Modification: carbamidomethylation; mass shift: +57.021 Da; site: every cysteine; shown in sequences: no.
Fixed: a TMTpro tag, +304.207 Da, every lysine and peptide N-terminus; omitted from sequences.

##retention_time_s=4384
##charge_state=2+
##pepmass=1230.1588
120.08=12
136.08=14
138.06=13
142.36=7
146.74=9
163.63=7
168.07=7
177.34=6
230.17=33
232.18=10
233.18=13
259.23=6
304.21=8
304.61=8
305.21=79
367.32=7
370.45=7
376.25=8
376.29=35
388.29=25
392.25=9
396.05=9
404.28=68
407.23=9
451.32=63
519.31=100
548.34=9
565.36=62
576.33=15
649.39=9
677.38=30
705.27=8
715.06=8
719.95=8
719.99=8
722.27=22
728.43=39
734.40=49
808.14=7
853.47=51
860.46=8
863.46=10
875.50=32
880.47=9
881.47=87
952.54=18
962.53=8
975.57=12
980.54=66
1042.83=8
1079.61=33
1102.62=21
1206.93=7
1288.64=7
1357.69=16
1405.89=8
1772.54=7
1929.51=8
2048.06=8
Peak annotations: {"y1": 451.32, "y2": 565.36, "y3": 728.43, "y4": 875.50, "y7": 1102.62, "y12++": 863.46, "b1": 404.28, "b2": 519.31, "b3": 576.33, "b4": 677.38, "b5": 734.40, "b6": 881.47, "b7": 980.54, "b8": 1079.61, "b10": 1357.69, "b7-H2O": 962.53, "a1": 376.29, "a3": 548.34, "a4": 649.39, "a6": 853.47, "a7": 952.54, "imm F": 120.08, "imm Y": 136.08, "intact tag": 305.21}
ID: VDGTGFVVYDGAVFYNK
Assignment confidence: 0.99
Mods: only the fixed ones; Mass error: +0.0 ppm; Explained intensity: 73%; Cleavages seen: 13 of 16; Protein match: Adhesion G protein-coupled receptor L1 (Adgrl1, O88917); Taxon: Rattus norvegicus; Residues the ladder does not order: Y9-D10, G11-V13

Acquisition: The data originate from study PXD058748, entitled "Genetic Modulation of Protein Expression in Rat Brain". Organism(s): Rattus norvegicus. Conditions of this sample: material: whole brain. Digestion protease: trypsin. Acquisition details: instrument Orbitrap Fusion, fragmentation HCD.